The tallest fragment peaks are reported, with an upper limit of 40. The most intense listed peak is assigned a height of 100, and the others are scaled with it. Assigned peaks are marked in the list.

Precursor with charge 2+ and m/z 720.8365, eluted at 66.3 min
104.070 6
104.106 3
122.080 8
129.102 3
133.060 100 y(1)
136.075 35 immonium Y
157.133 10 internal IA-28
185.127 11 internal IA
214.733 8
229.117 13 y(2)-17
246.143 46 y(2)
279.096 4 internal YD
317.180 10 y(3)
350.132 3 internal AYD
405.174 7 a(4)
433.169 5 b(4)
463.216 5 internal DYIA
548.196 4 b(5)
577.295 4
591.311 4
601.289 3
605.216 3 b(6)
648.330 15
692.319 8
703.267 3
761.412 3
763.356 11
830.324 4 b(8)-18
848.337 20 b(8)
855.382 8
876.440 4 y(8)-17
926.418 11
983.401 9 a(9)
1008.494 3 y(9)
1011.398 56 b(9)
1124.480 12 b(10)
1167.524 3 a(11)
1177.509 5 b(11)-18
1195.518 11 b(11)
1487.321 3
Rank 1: (pyro)-QSAYDGKDYIALN
Reliability: very strong, 99%
Modified residues: cyclisation to pyroglutamate on the N-terminus
Elemental formula: C64H93N15O23
Calculated mass: 1439.6569 Da
Cleavages seen: 8 of 12
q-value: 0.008
Taxon: Homo sapiens
Neutral mass: 1439.658 Da
Order not fixed by the main ion series: Q1-Y4, K7-D8

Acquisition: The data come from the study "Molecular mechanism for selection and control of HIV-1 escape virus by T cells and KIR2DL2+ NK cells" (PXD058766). Organisms in this study: Homo sapiens and Human immunodeficiency virus 1. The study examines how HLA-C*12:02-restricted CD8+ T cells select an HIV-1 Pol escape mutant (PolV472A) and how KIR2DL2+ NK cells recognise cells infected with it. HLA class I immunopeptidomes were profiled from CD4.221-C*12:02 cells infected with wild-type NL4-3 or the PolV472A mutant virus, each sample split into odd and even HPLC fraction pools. Sample conditions: strain: CD4.221-C*12:02; material: B lymphoblastoid cells; treatment: HIV-1 NL4-3 infection; genotype: virus wild type; time: 3 days post infection; extract: HLA class I peptides (W6/32 immunoprecipitation); fraction: even fraction pool. Protease digestion: not performed. Spectra were acquired on Q Exactive HF.